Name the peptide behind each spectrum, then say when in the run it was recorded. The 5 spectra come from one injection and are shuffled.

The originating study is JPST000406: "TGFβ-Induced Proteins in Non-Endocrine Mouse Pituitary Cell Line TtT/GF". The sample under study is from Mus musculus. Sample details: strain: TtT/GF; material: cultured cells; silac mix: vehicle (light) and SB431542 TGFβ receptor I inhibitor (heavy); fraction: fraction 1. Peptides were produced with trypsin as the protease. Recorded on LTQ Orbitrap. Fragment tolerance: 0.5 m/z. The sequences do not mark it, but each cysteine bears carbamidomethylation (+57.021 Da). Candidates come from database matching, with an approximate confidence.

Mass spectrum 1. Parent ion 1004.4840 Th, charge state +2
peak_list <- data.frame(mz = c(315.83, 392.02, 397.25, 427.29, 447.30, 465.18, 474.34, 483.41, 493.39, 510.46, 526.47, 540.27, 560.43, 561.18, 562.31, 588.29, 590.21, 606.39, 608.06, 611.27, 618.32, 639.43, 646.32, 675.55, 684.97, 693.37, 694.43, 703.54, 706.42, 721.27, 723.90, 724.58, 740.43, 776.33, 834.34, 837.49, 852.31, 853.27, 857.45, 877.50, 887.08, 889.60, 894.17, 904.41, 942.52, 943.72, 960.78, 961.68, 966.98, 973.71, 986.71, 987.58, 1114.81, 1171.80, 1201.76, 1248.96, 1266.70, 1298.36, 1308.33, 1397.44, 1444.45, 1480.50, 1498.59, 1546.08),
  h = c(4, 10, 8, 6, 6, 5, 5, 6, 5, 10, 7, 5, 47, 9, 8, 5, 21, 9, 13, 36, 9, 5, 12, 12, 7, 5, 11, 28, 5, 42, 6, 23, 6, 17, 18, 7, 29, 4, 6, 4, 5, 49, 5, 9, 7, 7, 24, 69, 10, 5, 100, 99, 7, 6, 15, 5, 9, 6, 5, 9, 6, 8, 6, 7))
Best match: TVDFTQDSNYLLTGGQDK[+6.0201]
Confidence: 0.99
Peak assignments:
611.27 y6+
724.58 y7+
1201.76 y11+
675.55 b6-NH3+
510.46 y5+
904.41 y16++
1266.70 b11-H2O+
1114.81 y10+
837.49 y8+
1171.80 b10+
493.39 y5-NH3+
706.42 y7-H2O+
877.50 b8-NH3+
Eluted at 73.9 min

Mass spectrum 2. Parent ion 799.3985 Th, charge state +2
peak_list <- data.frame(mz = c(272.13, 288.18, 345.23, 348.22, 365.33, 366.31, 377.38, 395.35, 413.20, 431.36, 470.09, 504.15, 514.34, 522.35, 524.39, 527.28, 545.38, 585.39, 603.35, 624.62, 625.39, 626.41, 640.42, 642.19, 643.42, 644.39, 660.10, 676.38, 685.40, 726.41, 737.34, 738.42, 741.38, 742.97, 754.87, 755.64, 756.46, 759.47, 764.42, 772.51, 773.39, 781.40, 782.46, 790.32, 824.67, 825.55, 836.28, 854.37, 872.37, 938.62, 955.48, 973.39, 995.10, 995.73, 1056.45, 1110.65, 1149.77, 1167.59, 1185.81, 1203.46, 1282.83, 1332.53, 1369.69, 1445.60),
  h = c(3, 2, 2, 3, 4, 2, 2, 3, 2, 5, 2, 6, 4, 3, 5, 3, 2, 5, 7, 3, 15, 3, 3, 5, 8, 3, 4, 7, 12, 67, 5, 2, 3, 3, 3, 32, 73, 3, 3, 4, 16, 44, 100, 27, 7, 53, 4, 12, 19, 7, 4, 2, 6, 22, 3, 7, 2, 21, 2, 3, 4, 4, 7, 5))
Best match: IDSDGDGLVTTEELK[+6.0201]
Confidence: 0.99
Peak assignments:
726.41 y6+
825.55 y7+
790.32 parent-H2O++
995.73 y9+
1167.59 y11+
872.37 b9+
773.39 b8+
625.39 y5+
854.37 b9-H2O+
685.40 y13++
603.35 b6+
1110.65 y10+
1369.69 y13+
938.62 y8+
1445.60 b14+
524.39 y4+
431.36 b4+
585.39 b6-H2O+
1282.83 y12+
955.48 b10-H2O+
1332.53 b13+
1203.46 b12+
626.41 y5+ isotope
1056.45 b11-H2O+
395.35 y3+
742.97 y14++
377.38 y3-H2O+
973.39 b10+
413.20 b4-H2O+
288.18 a3+
1149.77 y11-H2O+
Eluted at 53.3 min

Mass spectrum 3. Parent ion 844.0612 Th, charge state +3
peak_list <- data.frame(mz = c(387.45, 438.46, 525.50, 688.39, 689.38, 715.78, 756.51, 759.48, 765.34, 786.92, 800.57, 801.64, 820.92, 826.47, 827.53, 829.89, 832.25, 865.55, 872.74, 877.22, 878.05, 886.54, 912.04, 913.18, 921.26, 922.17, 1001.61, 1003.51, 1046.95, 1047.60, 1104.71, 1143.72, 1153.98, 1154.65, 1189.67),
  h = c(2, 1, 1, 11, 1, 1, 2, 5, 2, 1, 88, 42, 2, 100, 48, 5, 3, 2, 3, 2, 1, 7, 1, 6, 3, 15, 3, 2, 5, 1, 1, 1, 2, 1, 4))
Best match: DEFTNTCPSDK[+6.0201]EVEIAYSDVAK[+6.0201]
Confidence: 0.99
Peak assignments:
922.17 b16++
688.39 y6+
886.54 b15++
913.18 b16-H2O++
1046.95 b18++
829.89 b14++
759.48 y7+
1189.67 b21++
1001.61 y9+
872.74 y8+
832.25 y15++
765.34 b13++
756.51 b13-H2O++
1153.98 b20++
1003.51 b17++
689.38 y6+ isotope
Eluted at 68.7 min

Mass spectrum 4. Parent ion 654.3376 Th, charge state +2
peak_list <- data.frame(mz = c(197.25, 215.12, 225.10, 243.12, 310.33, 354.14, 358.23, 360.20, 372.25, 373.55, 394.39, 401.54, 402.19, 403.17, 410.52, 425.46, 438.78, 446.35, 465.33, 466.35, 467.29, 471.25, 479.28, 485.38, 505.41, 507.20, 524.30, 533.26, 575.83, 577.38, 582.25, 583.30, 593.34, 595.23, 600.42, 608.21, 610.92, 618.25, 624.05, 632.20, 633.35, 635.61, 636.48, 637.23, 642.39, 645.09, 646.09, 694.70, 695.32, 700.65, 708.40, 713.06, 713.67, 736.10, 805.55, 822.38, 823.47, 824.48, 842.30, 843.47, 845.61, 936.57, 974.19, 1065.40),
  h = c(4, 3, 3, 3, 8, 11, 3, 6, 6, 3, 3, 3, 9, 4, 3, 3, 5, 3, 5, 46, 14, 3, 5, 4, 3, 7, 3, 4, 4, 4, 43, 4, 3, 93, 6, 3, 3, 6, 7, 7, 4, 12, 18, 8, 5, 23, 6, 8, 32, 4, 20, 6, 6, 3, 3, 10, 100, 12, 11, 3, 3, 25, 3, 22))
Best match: EIEIDIEPTDK[+6.0201]
Confidence: 0.99
Peak assignments:
823.47 y7+
595.23 y5+
466.35 y4+
582.25 b5-H2O+
695.32 b6-H2O+
936.57 y8+
645.09 parent-H2O++
1065.40 y9+
708.40 y6+
842.30 b7+
354.14 b3-H2O+
600.42 b5+
372.25 b3+
485.38 b4+
583.30 b5-H2O+ isotope
577.38 y5-H2O+
805.55 y7-H2O+
225.10 b2-H2O+
243.12 b2+
215.12 a2+
843.47 b7+ isotope
Eluted at 57.0 min

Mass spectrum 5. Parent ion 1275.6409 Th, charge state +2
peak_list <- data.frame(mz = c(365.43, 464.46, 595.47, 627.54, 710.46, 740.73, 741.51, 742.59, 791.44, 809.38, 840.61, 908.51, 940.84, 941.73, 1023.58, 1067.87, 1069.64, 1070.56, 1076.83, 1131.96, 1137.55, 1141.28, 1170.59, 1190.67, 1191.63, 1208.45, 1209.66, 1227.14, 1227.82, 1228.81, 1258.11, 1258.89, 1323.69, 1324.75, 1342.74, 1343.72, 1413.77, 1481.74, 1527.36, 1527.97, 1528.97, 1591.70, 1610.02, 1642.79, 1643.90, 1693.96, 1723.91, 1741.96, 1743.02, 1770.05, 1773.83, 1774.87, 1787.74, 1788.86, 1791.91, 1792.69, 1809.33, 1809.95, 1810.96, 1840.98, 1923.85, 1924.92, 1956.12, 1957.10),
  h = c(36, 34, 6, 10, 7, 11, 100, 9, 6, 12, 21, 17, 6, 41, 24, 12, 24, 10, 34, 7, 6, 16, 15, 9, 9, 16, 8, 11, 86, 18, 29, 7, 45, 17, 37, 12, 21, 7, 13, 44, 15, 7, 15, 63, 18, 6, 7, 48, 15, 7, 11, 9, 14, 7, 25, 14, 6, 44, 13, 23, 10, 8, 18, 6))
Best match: GLVEPVDVVDNADGTQTVNYVPSR[+6.0201]
Confidence: 0.99
Peak assignments:
741.51 y6+
1227.82 y11+
1642.79 y15+
1741.96 y16+
1323.69 b13+
1527.97 y14+
1809.95 b18+
941.73 y8+
1342.74 y12+
365.43 y3+
464.46 y4+
1076.83 y20++
1791.91 b18-H2O+
1069.64 y9+
1023.58 b10+
1840.98 y17+
1413.77 y13+
840.61 y7+
1643.90 y15+ isotope
1956.12 y18+
1228.81 y11+ isotope
1324.75 b13+ isotope
908.51 b9+
1141.28 y21++
1743.02 y16+ isotope
1170.59 y10+
1528.97 y14+ isotope
1610.02 b16+
1810.96 b18+ isotope
1067.87 y20-H2O++
1343.72 y12+ isotope
809.38 b8+
627.54 y5+
1070.56 y9+ isotope
1923.85 b19+
1191.63 b12-NH3+
1190.67 b12-H2O+ or y22++
742.59 y6+ isotope
1924.92 b19+ isotope
710.46 b7+
1723.91 y16-H2O+
1591.70 b16-H2O+
1481.74 b15+
1693.96 b17-NH3+
1957.10 y18+ isotope
595.47 b6+
1137.55 b11+
791.44 b8-H2O+
Eluted at 74.5 min